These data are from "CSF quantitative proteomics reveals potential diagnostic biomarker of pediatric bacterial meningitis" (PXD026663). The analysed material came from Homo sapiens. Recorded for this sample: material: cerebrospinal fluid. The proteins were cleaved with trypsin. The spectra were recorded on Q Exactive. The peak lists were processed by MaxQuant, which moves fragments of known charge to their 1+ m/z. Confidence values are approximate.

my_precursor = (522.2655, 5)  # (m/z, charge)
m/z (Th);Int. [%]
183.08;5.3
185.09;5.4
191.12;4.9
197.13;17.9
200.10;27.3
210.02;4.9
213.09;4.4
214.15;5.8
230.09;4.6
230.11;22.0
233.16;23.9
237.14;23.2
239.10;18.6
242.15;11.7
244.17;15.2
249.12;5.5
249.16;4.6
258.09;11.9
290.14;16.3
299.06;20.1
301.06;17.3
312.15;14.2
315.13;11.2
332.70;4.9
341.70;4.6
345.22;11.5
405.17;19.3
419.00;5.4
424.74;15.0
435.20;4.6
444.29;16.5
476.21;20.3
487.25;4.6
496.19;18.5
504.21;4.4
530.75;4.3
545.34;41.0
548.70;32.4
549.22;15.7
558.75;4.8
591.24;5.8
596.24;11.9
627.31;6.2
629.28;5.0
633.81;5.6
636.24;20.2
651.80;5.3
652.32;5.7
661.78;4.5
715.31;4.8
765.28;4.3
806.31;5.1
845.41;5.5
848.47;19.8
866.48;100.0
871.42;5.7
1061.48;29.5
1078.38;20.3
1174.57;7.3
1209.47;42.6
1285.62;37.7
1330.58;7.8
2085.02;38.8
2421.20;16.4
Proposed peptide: K(cm)PVDEYKDC(cam)HLAQVPSHTVVAR
Certainty: 30%
Other candidates: KPVDEYK(cm)DC(cam)HLAQVPSHTVVAR (5%)
The site of the modification is ambiguous.
Neutral mass: 2606.291 Da
Peak annotations, assuming the first: 345.22 [y(3)], 444.29 [y(4)], 545.34 [y(5)], 341.70 [y(6)^2], 866.48 [y(8)], 845.41 [y(15)^2], 2421.20 [y(21)], 627.31 [b(5)], 1330.58 [b(10)], 871.42 [b(14)^2], 332.70 [y(6)-18^2], 848.47 [y(8)-18], 424.74 [y(8)-18^2], 312.15 [internal-PVD]